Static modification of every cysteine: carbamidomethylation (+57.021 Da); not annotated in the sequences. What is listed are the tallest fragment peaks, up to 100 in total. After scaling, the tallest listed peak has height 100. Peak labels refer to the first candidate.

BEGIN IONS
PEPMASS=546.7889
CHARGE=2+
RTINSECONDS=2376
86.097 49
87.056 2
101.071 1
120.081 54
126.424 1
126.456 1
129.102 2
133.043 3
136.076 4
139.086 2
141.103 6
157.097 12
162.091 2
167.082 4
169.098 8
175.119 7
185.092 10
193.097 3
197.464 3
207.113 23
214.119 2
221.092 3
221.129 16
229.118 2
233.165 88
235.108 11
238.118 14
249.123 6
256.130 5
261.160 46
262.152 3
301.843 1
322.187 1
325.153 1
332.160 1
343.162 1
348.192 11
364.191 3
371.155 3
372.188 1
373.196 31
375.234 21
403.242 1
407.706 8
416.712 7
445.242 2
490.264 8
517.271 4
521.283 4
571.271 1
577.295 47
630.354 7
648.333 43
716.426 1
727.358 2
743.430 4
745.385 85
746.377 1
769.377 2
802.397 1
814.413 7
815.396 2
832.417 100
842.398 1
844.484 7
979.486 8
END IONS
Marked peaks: 832.417 -> y8 | 233.165 -> a2 | 745.385 -> y7 | 120.081 -> immonium F | 86.097 -> immonium L/I | 577.295 -> y5 | 261.160 -> b2 | 648.333 -> y6 | 373.196 -> y7^2 | 207.113 -> internal-FS-28 | 375.234 -> y3 | 238.118 -> internal-SPA-18 | 157.097 -> internal-SP-28 | 348.192 -> b3 | 235.108 -> internal-FS | 185.092 -> internal-SP | 979.486 -> y9 | 490.264 -> y4 | 169.098 -> internal-PA | 407.706 -> y8-18^2 | 175.119 -> y1 | 416.712 -> y8^2 | 814.413 -> y8-18 | 141.103 -> internal-PA-28 | 256.130 -> internal-SPA | 167.082 -> internal-SP-18 | 262.152 -> y2 | 364.191 -> y7-18^2 | 371.155 -> internal-PASD | 815.396 -> y8-17 | 229.118 -> internal-DL | 445.242 -> b4 | 343.162 -> internal-SPAS | 571.271 -> internal-PASDLS | 332.160 -> internal-FSP
ID: LFSPASDLSR
Est. probability: 0.99
Also possible: none close
Modifications: none
Formula: C48H77N13O16
Monoisotopic mass: 1091.5611 Da
Precursor mass error: +1.9 ppm
Explained intensity: 89%
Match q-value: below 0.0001
Residues whose order the peaks leave open: none

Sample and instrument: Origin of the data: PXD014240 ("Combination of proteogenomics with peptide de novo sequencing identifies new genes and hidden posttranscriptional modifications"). Sample origin: Sordaria macrospora. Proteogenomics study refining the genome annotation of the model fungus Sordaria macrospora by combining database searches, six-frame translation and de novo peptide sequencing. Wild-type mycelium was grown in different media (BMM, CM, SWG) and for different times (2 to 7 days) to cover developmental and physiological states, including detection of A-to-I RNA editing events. Sample details: strain: R19027 (wild type); genotype: wild type; genome: PRJNA391581; material: mycelium; time: 7 days; medium: BMM liquid medium; method: trypsin digestion, pH 8. Proteolysis: trypsin.